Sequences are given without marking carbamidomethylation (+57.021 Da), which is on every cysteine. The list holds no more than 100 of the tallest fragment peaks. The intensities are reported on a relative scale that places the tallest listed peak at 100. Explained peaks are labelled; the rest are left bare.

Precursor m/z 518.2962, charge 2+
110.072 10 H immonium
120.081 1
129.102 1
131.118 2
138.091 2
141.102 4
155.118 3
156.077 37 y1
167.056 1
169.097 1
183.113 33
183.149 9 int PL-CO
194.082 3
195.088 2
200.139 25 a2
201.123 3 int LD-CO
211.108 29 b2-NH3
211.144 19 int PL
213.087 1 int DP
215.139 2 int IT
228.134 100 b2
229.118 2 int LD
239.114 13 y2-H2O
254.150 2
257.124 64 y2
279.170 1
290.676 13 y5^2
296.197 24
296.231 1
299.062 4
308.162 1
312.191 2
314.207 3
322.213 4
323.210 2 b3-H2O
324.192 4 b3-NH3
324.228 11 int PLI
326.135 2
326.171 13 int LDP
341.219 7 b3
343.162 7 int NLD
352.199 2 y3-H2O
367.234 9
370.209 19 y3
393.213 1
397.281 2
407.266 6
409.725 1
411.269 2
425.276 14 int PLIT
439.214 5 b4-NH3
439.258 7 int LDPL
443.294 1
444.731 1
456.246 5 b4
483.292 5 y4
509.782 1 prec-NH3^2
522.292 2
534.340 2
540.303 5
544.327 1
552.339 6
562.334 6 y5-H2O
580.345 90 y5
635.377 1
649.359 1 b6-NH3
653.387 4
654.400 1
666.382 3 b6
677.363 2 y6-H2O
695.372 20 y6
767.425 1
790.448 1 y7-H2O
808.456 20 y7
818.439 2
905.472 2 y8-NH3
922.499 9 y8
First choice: LNLDPLITH (99%)
PTMs: none
Molecular formula: C47H78N12O14
Calculated mass: 1034.5760 Da
Explained intensity: 80%
From protein: Alcohol dehydrogenase 6 (ADH6, P28332)
Location: 341-349
Species: Homo sapiens
Observed mass: 1034.578 Da

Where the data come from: organism=Homo sapiens. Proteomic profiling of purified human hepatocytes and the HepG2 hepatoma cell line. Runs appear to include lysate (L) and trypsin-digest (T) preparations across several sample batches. Sample conditions: method: Q Exactive, LC-MS/MS. The peptide ions were fragmented by HCD.